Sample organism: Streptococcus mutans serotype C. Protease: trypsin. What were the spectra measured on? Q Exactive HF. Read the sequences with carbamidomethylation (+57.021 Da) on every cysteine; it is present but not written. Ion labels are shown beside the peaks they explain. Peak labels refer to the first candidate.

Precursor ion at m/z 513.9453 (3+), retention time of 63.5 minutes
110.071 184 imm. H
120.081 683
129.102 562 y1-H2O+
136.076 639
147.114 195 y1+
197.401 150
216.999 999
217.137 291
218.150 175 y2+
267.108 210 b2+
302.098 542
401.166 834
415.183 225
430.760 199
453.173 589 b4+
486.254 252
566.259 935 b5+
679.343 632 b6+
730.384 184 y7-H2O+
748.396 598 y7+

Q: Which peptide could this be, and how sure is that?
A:
1. HEADILLGTQMIAK (prob. 0.99)

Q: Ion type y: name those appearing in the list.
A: y1, y2 and y7.

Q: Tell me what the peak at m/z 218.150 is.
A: Ion y2+ is the peak at m/z 218.150: the last 2 residues (AK), charge 1+.

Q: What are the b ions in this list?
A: b2, b4, b5 and b6.